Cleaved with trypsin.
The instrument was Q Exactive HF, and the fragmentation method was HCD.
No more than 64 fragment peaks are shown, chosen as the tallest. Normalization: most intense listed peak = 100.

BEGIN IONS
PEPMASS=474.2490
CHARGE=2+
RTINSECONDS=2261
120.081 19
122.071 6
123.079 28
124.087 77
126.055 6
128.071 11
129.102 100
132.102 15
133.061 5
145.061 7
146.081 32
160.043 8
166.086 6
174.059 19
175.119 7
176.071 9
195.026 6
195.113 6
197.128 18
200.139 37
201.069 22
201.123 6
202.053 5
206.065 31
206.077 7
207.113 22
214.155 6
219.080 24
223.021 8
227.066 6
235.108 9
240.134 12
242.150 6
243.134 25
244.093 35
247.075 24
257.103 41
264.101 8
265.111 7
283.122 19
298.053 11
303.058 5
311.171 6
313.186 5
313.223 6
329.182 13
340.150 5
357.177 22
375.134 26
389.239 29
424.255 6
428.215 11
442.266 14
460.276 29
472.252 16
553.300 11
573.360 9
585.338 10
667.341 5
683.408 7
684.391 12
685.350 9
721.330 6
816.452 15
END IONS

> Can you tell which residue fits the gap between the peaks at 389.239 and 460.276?
The residue matching the gap of 71.037 is alanine (A), residue mass 71.037.

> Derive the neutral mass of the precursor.
946.483 Da [(m/z − 1.00728) × 2].

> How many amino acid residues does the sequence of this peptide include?
It has 8 residues.

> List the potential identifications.
MDQLAKEL
Match probability: 0.99

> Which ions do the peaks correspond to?
132.102  y1
219.080  a2
243.134  y2-18
247.075  b2
311.171  AKE-18 internal
313.186  QLA internal
313.223  LAK internal
329.182  AKE internal
357.177  DQL internal
375.134  b3
389.239  y3
428.215  DQLA internal
442.266  y4-18
460.276  y4
573.360  y5
683.408  y6-18
684.391  y6-17
816.452  y7

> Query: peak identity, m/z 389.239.
m/z: 389.239 | Ion: y3 | Description: the last 3 residues (KEL), charge 1+

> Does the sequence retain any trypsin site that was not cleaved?
Yes: after K6 (1 in all).